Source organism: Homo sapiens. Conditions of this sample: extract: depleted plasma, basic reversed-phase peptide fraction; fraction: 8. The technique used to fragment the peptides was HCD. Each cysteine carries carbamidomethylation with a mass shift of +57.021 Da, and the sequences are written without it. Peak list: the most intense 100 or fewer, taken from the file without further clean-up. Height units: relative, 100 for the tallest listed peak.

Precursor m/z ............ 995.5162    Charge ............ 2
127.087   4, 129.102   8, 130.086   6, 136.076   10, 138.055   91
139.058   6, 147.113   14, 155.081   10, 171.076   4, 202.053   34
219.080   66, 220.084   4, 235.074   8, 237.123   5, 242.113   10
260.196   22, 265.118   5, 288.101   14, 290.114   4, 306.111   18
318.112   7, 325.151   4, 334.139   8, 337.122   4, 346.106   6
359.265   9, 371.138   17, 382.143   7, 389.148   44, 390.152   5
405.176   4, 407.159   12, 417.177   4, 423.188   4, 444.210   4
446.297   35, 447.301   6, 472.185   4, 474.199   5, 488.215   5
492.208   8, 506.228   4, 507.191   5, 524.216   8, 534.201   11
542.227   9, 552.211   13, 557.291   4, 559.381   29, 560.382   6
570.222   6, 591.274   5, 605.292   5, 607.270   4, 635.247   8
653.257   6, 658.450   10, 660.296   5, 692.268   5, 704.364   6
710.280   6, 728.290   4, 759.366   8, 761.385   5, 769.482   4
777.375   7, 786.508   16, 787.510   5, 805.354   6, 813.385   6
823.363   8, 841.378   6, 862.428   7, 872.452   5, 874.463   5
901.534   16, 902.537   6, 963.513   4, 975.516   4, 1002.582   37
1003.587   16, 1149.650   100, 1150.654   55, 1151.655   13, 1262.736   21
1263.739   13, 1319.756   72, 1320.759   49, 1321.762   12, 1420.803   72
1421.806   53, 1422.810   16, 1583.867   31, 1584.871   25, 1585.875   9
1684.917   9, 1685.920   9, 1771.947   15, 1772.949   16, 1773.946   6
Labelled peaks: y1 147.113 | y2 260.196 | y3 359.265 | y4 446.297 | y5 559.381 | y6 658.450 | y7 786.508 | y8 901.534 | y9 1002.582 | y10 1149.650 | y11 1262.736 | y12 1319.756 | y13 1420.803 | y14 1583.867 | y15 1684.917 | y16 1771.947 | b2 219.080 | b3 306.111 | b4 407.159 | b5 570.222 | b7 728.290 | b8 841.378 | y1-H2O 129.102 | y1-NH3 130.086 | y7-NH3 769.482 | b2-CH4SO 155.081 | b3-CH4SO 242.113 | b3-H2O 288.101 | b4-H2O 389.148 | b5-H2O 552.211 | b6-CH4SO 607.270 | b6-H2O 653.257 | b7-H2O 710.280 | b8-CH4SO 777.375 | b8-H2O 823.363 | a5 542.227 | a8 813.385 | precursor-CH4SO 2+ 963.513 | int M(+15.99)S 235.074 | int TY-CO 237.123 | int TY 265.118 | int TYTG 423.188 | int TDQV 444.210 | int FTDQ 492.208 | Y immonium 136.076 | b2 isotope 220.084 | b4-H2O isotope 390.152 | y4 isotope 447.301 | y5 isotope 560.382 | y7 isotope 787.510 | y8 isotope 902.537 | y9 isotope 1003.587 | y10 isotope 1150.654 | y10 2nd isotope 1151.655 | y11 isotope 1263.739 | y12 isotope 1320.759 | y12 2nd isotope 1321.762 | y13 isotope 1421.806 | y13 2nd isotope 1422.810 | y14 isotope 1584.871 | y14 2nd isotope 1585.875 | y15 isotope 1685.920 | y16 isotope 1772.949 | y16 2nd isotope 1773.946
Possible sequences:
#1 AM(+15.99)STYTGIFTDQVLSVLK (99%)
Mods: oxidation on M2; Chemical formula: C89H144N20O29S; Error: +2.5 ppm; Protein's organism: Homo sapiens; Neutral mass: 1989.018 Da; Stretches of unproven order: A1-M2